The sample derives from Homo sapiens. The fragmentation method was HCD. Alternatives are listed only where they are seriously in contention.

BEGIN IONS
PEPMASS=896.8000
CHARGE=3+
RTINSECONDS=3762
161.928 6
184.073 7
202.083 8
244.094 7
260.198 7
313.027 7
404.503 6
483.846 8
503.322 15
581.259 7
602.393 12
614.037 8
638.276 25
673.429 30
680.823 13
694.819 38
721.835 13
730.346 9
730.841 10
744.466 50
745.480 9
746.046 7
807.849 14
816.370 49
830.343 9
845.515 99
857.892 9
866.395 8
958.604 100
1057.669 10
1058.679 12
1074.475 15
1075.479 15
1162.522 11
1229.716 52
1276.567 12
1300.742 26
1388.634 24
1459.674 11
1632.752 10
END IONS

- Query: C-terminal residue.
  It is lysine (K).

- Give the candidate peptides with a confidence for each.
  NSDQTFHLMSNLAGDVITAAVTAAIK
Est. probability: 99%
Alternatives: none found

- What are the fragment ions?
  184.07 b2-H2O | 202.08 b2 | 244.09 DQ internal | 260.20 y2 | 503.32 y5 | 581.26 b10 2+ | 602.39 y6 | 638.28 b11 2+ | 673.43 y7 | 694.82 b12 2+ | 721.84 b13-NH3 2+ | 730.35 b13 2+ | 744.47 y8 | 807.85 b15-NH3 2+ | 816.37 b15 2+ | 830.34 b7 | 845.52 y9 | 958.60 y10 | 1057.67 y11 | 1058.68 y11 isotope | 1074.48 b9 | 1075.48 b9 isotope | 1229.72 y13 | 1300.74 y14 | 1388.63 b12 | 1459.67 b13

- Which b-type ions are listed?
  b2, b7, b9, b10, b11, b12, b13 and b15.